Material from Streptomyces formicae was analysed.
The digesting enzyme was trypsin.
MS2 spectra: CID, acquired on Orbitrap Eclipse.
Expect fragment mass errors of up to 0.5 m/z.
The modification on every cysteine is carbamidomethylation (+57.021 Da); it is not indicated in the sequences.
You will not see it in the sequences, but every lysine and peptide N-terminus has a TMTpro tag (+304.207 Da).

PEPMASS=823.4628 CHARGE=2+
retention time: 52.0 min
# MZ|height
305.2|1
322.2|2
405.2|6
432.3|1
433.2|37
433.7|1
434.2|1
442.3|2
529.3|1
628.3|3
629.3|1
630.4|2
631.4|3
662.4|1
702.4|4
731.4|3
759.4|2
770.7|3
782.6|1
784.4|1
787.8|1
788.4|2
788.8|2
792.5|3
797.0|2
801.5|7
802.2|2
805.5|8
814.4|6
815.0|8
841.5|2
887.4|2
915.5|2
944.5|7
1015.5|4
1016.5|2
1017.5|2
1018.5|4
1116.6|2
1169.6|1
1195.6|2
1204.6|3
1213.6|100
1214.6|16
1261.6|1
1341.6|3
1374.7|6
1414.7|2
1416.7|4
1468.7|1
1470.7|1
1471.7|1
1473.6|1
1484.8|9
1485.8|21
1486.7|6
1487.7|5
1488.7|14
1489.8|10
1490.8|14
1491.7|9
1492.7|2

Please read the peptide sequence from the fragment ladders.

Since the precursor at m/z 823.4628 has charge 2+, its neutral mass is 1644.911 Da.

From the C-terminus, the y series, with water plus one proton (19.018) as its origin:
y ion 442.3: +423.3 = an unassigned stretch
y ion 529.3: +87.0 = S
y ion 630.4: +101.1 = T
y ion 944.5: +314.1 = a mass that would fit Q + W
y ion 1015.5: +71.0 = A
y ion 1116.6: +101.1 = T
y ion 1213.6: +97.0 = P
The whole peptide (MH+) lies 432.3 above the last y ion, matching Q with the terminal +304.21

b ions: N-terminus first, starting mass one proton (1.007):
b1 433.2: +432.2 = Q with the terminal +304.21
b3 631.4: +198.2 = a mass that would fit P + T, or V + V
b4 702.4: +71.0 = A
b ion 915.5: +213.1 = a mass that would fit G + R, or N + V
b ion 1016.5: +101.0 = T
b ion 1204.6: +188.1 = a mass that would fit G + M, or S + T
b ion 1261.6: +57.0 = G
b ion 1374.7: +113.1 = L/I
MH+ - H2O - last b ion: 253.2 = a mass that would fit P + R

Partial sequence: QPTA[gap 213.1]TTSGL[gap 253.2]. L stands for leucine or isoleucine, which have the same mass.

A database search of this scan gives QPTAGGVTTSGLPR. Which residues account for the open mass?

213.1 Da is GGV, whose residues add up to 213.111.
253.2 Da is PR, whose residues add up to 253.154.
The whole peptide comes to 1644.912 Da, against 1644.911 measured.

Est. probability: 0.98
Annotation: a1 405.2 | b1 433.2 | y4 442.3 | y5 529.3 | y6 630.4 | b3 631.4 | b4 702.4 | precursor-H2O^2+ 814.4 | b7 915.5 | y10 944.5 | y11 1015.5 | b8 1016.5 | b8 iso1 1017.5 | y12 1116.6 | y13-H2O 1195.6 | b10 1204.6 | y13 1213.6 | y13 iso1 1214.6 | b11 1261.6 | b12 1374.7